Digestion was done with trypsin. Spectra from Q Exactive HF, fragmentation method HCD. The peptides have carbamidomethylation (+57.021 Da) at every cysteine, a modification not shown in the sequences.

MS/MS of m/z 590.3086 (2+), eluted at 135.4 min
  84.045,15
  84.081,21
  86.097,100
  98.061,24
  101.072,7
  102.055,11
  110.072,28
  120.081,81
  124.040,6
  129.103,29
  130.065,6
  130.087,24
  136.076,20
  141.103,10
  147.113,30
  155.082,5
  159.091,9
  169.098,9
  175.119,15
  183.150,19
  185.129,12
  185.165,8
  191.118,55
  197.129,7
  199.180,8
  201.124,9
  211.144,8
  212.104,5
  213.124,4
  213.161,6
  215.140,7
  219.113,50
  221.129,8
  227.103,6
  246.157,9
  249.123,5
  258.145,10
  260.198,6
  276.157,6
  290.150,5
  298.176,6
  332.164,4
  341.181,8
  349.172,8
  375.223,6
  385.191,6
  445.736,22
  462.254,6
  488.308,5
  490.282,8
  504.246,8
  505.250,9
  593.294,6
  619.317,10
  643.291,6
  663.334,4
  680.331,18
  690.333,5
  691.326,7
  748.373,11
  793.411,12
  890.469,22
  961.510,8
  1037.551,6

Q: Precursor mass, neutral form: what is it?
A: Neutral mass = 2 × (m/z − 1.00728) = 1178.603 Da.

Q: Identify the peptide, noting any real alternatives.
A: AFAPLSMLSDK [99%]

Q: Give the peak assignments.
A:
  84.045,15 none
  84.081,21 imm K-NH3
  86.097,100 imm L/I
  98.061,24 none
  101.072,7 none
  102.055,11 none
  110.072,28 none
  120.081,81 imm F
  124.040,6 none
  129.103,29 y_1-H2O
  130.065,6 none
  130.087,24 y_1-NH3
  136.076,20 none
  141.103,10 int. AP-CO
  147.113,30 y_1
  155.082,5 none
  159.091,9 none
  169.098,9 int. AP
  175.119,15 none
  183.150,19 int. PL-CO
  185.129,12 none
  185.165,8 none
  191.118,55 a_2
  197.129,7 none
  199.180,8 none
  201.124,9 int. LS
  211.144,8 int. PL
  212.104,5 none
  213.124,4 none
  213.161,6 none
  215.140,7 none
  219.113,50 b_2
  221.129,8 none
  227.103,6 none
  246.157,9 none
  249.123,5 none
  258.145,10 none
  260.198,6 none
  276.157,6 none
  290.150,5 b_3
  298.176,6 int. PLS
  332.164,4 int. LSM
  341.181,8 none
  349.172,8 y_3
  375.223,6 none
  385.191,6 none
  445.736,22 y_8^2
  462.254,6 y_4
  488.308,5 none
  490.282,8 none
  504.246,8 none
  505.250,9 none
  593.294,6 y_5
  619.317,10 none
  643.291,6 none
  663.334,4 none
  680.331,18 y_6
  690.333,5 none
  691.326,7 none
  748.373,11 none
  793.411,12 y_7
  890.469,22 y_8
  961.510,8 y_9
  1037.551,6 none

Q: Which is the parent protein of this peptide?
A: rRNA biogenesis protein RRP5 (let-716, Q18038, Caenorhabditis elegans), residues 454 to 464.

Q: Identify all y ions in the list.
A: y1, y3, y4, y5, y6, y7, y8 and y9.

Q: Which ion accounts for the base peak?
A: m/z 86.097 corresponds to imm L/I, i.e. the immonium ion of leucine or isoleucine.

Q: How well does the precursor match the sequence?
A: The expected m/z is 590.3075, making the error +1.8 ppm.